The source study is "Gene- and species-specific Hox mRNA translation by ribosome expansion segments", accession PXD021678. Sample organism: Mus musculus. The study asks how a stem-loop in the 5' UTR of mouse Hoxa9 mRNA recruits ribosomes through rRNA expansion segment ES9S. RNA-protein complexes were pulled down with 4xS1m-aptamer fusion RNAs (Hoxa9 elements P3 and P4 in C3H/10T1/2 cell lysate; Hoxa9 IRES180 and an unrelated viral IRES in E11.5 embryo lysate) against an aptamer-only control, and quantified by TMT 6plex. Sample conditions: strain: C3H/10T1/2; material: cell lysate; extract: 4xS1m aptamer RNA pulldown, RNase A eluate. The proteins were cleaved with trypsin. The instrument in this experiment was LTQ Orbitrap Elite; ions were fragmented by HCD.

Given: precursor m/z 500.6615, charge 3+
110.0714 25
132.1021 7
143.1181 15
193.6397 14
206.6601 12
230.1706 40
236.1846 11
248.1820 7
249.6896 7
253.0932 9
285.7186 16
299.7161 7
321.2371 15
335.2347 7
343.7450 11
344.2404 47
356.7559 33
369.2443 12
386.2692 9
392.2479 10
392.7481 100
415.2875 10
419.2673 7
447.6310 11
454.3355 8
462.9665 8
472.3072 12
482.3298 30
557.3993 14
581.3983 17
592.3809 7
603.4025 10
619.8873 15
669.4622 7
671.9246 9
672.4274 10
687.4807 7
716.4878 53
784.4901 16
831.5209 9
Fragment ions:
mz,ion
230.1706,cleaved tag
482.3298,b2-NH3
581.3983,b3-NH3
193.6397,b1^2
386.2692,b1
299.7161,b3^2
Proposed peptide: (tmt)-RLVENAVLK(tmt) (75%)
Precursor neutral mass: 1498.963 Da